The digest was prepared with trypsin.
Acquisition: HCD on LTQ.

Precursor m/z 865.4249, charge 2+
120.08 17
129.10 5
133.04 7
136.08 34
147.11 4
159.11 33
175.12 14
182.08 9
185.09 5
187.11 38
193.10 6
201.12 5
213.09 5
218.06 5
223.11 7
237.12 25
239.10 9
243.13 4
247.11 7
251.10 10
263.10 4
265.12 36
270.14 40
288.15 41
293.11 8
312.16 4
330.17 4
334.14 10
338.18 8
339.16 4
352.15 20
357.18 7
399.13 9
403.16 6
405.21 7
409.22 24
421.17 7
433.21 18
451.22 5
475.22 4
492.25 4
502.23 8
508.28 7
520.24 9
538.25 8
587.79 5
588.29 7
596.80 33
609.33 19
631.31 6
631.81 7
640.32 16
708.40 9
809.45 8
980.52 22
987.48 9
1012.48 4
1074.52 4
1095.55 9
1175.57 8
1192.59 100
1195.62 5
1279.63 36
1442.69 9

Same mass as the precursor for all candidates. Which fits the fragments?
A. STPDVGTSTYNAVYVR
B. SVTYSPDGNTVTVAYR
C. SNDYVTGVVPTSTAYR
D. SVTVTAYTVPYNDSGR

B, namely SVTYSPDGNTVTVAYR. Number of matched b and y ions: 1 for A, 18 for B, 3 for C and 4 for D.

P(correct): 99%
Ions assigned:
y_1+ +R	175.12
y_2+ +Y	338.18
y_3+ +A	409.22
y_4+ +V	508.28
y_5+ +T	609.33
y_6+ +V	708.40
y_7+ +T	809.45
y_9+ +GN	980.52
y_10+ +D	1095.55
y_11+ +P	1192.59
y_11++	596.80
y_12+ +S	1279.63
y_12++	640.32
y_13+ +Y	1442.69
b_2+ +SV	187.11
b_3+ +T	288.15
b_4+ +Y	451.22
b_5+ +S	538.25
y_11-NH3+	1175.57
y_11-H2O++	587.79
y_11-NH3++	588.29
y_12-H2O++	631.31
y_12-NH3++	631.81
b_3-H2O+	270.14
b_4-H2O+	433.21
b_5-H2O+	520.24
a_2+	159.11
int(SP)	185.09
int(VT)	201.12
int(PD)	213.09
int(YS-CO)	223.11
int(TY-CO)	237.12
int(TY-H2O)	247.11
int(YS)	251.10
int(TY)	265.12
int(TYS-H2O)	334.14
int(TYS)	352.15
imm(Y)	136.08